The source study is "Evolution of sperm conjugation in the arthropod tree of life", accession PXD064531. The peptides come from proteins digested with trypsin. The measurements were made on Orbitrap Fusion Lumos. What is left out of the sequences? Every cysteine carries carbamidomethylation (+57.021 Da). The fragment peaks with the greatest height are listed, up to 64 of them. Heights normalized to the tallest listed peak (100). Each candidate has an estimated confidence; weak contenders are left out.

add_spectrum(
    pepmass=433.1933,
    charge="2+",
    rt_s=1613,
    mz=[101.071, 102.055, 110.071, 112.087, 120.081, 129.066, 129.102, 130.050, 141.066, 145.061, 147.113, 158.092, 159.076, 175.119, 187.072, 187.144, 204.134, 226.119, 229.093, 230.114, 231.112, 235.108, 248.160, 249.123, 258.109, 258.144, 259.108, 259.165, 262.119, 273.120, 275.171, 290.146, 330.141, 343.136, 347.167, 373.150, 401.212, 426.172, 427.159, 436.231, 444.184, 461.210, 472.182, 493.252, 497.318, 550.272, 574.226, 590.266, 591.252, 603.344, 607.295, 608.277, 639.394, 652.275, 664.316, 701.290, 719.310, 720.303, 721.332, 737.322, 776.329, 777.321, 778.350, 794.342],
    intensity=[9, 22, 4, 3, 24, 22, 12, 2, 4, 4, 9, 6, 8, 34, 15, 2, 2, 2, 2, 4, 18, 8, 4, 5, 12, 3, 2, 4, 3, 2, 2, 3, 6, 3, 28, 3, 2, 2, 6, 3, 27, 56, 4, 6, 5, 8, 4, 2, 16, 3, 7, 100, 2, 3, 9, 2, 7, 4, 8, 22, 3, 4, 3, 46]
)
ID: AGEFNGDR
P(correct): 99%
Modifications: none; Elemental formula: C35H52N12O14; Mass error: -0.6 ppm; Share of listed intensity explained: 73%; Bond coverage: 7 of 7; Source protein: Cytosol aminopeptidase domain-containing protein (g.27273, A0A1B6GLC1); Protein positions: 333-340; Observed mass: 864.372 Da; Order not fixed by the main ion series: none
Fragment ions: 175.119: y1, 290.146: y2, 347.167: y3, 461.210: y4, 608.277: y5, 737.322: y6, 794.342: y7, 129.066: b2, 258.109: b3, 158.092: y1-NH3, 273.120: y2-NH3, 330.141: y3-NH3, 444.184: y4-NH3, 590.266: y5-H2O, 591.252: y5-NH3, 719.310: y6-H2O, 776.329: y7-H2O, 777.321: y7-NH3, 101.071: a2, 230.114: a3, 159.076: GE-CO internal, 187.072: GE internal, 262.119: FN internal, 102.055: immonium E, 112.087: immonium R-NH3, 120.081: immonium F